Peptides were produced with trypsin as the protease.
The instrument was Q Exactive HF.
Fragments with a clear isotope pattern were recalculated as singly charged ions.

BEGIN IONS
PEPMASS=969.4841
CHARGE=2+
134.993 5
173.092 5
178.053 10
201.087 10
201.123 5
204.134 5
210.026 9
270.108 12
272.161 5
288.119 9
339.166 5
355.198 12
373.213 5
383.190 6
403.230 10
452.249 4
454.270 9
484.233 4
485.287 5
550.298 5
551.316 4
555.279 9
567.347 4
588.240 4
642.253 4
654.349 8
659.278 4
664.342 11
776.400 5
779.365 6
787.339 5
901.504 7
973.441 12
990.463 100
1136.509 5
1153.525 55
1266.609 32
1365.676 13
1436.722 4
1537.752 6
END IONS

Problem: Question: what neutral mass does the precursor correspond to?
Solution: First m/z − 1.00728, then × 2: 1936.954 Da.

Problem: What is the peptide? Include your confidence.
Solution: AESITAVLYPNDNFAQGK
Est. probability: 99%

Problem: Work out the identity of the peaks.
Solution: 173.09: a2, 201.09: b2, 201.12: internal SI, 204.13: y2, 270.11: b3-H2O, 272.16: internal TAV, 288.12: b3, 383.19: b4-H2O, 403.23: y4, 550.30: y5, 555.28: b6-H2O, 588.24: internal PNDNF, 654.35: b7-H2O, 659.28: internal PNDNFA, 664.34: y6, 779.37: y7, 973.44: y9-NH3, 990.46: y9, 1136.51: y10-NH3, 1153.53: y10, 1266.61: y11, 1365.68: y12, 1436.72: y13, 1537.75: y14

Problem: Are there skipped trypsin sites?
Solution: The peptide contains none.

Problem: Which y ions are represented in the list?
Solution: y2, y4, y5, y6, y7, y9, y10, y11, y12, y13 and y14.

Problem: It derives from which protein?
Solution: Glycogen phosphorylase (GPH1, P06738, Saccharomyces cerevisiae), residues 331 to 348.

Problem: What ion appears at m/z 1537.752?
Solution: mz=1537.752; ion=y14; description=the last 14 residues (TAVLYPNDNFAQGK), charge 1+